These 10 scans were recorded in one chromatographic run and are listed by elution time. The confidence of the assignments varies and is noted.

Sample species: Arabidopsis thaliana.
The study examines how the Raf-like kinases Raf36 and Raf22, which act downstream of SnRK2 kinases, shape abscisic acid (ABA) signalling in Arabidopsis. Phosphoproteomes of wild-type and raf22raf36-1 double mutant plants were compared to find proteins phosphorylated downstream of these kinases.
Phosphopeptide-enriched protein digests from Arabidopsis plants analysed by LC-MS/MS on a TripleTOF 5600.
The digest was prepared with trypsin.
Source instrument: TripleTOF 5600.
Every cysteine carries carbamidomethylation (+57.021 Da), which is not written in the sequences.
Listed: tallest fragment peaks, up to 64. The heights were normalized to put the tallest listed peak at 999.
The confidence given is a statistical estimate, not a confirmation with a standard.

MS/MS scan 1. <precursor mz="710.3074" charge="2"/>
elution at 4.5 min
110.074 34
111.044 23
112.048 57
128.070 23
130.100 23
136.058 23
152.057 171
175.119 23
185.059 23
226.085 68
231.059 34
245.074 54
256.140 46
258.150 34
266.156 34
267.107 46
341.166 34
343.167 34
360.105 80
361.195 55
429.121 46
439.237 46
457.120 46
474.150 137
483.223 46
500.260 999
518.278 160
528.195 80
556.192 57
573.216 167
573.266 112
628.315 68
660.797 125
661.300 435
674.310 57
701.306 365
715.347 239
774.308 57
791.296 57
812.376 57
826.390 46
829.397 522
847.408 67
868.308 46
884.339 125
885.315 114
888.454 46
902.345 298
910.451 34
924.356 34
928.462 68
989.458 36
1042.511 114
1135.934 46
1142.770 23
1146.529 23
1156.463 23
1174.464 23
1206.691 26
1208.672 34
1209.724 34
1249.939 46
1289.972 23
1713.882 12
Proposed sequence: no reliable match

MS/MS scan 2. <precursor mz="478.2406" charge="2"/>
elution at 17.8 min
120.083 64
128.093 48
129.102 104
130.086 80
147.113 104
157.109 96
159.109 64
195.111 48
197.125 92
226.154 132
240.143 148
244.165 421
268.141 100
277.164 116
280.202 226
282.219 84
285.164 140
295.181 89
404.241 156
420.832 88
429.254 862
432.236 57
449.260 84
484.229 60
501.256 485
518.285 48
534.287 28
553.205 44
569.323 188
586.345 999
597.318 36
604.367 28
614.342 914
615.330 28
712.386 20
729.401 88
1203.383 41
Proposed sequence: RQFS[+79.9663]IPK [0.90]
Modifications: phosphorylation on S4
Error: -2.3 ppm
Matched intensity: 56%
Stretches of unproven order: R1-Q2, S4-I5
Annotated peaks: y(1) (147.113) | y(2) (244.165) | b(2) (285.164) | b(3) (432.236) | y(1)-18 (129.102) | y(1)-17 (130.086) | y(2)-18 (226.154) | b(2)-17 (268.141) | b(4)-98 (501.256) | b(5)-98 (614.342) | a(3) (404.241) | precursor-98(2+) (429.254) | immonium F (120.083)

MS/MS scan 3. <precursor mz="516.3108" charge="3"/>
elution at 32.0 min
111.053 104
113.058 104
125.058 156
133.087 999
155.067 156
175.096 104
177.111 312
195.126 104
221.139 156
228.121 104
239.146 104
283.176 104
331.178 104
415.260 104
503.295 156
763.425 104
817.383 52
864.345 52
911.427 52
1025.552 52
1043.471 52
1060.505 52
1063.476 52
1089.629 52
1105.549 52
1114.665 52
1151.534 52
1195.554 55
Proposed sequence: no peptide assigned

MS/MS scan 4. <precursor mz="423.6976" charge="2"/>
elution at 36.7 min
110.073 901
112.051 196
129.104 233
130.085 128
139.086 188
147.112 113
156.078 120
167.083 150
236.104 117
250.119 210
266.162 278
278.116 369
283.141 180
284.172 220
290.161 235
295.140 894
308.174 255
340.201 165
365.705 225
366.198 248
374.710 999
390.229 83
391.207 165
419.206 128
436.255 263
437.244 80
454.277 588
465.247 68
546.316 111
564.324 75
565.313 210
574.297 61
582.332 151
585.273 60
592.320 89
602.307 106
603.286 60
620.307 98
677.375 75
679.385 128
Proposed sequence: S[+79.9663]PQGLHK [0.95]
Modifications: phosphorylation on S1
Error: +1.2 ppm
Matched intensity: 59%
Stretches of unproven order: G4-L5
Annotated peaks: y(1) (147.112) | y(2) (284.172) | y(4) (454.277) | y(5) (582.332) | y(6) (679.385) | y(6)(2+) (340.201) | y(1)-17 (130.085) | y(2)-18 (266.162) | y(4)-17 (437.244) | y(5)-17 (565.313) | b(2)-98 (167.083) | b(3)-98 (295.140) | b(5)-98 (465.247) | b(6)-98 (602.307) | precursor-98(2+) (374.710) | internal PQG (283.141) | immonium H (110.073)

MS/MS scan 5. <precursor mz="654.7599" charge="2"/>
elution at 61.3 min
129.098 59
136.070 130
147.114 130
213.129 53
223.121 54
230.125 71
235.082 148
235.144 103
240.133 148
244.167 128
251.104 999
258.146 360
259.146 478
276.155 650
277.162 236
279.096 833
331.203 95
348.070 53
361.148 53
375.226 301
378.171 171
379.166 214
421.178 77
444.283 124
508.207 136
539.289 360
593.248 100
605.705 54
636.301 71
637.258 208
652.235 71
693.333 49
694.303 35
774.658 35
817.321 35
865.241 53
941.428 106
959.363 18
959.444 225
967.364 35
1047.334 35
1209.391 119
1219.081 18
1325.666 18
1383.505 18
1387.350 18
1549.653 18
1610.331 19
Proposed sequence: not identified

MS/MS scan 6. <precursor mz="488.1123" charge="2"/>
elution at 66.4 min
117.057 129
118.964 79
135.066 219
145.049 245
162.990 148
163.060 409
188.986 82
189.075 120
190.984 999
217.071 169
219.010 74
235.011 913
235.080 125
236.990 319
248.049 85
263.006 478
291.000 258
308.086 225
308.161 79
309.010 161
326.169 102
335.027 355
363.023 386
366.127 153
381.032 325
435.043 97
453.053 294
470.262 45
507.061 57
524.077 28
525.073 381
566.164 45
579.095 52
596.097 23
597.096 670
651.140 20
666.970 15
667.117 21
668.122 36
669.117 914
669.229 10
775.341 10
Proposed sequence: none found

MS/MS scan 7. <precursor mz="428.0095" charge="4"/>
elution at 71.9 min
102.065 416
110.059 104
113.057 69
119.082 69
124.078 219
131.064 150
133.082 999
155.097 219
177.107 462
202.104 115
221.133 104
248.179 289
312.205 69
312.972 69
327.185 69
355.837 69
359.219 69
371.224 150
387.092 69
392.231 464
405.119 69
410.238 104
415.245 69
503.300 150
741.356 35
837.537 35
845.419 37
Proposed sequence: not identified

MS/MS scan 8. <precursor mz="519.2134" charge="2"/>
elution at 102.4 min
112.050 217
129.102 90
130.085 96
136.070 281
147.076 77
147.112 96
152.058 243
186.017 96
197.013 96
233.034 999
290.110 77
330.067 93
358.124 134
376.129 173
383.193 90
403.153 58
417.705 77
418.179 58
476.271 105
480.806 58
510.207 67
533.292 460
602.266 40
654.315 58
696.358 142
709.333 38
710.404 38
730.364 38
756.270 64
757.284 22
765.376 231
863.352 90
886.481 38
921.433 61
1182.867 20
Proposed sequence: SSS[+79.9663]YGSLEK [0.98]
Modifications: phosphorylation on S3
Error: +0.8 ppm
Matched intensity: 33%
Stretches of unproven order: S6-E8
Annotated peaks: y(1) (147.112) | y(4) (476.271) | y(5) (533.292) | y(6) (696.358) | y(7) (863.352) | y(1)-18 (129.102) | y(1)-17 (130.085) | y(7)-98 (765.376) | y(7)-98(2+) (383.193) | a(2) (147.076) | precursor-18(2+) (510.207)

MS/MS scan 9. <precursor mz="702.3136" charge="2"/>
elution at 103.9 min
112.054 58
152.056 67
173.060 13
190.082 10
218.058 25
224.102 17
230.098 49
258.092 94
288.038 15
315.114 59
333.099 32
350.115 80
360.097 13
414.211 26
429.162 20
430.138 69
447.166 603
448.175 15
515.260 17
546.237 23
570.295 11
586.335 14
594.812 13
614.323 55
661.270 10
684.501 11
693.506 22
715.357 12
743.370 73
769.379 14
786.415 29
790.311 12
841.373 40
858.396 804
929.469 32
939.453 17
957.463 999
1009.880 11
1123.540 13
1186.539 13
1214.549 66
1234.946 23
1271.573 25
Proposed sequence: unidentified

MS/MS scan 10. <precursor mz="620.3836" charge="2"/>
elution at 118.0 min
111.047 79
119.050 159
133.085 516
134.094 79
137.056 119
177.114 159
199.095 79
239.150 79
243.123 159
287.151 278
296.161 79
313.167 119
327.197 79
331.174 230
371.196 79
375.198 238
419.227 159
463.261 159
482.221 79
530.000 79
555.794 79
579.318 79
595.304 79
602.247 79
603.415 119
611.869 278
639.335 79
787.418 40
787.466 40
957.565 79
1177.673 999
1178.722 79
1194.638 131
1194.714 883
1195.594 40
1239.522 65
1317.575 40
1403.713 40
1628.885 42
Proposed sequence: no peptide assigned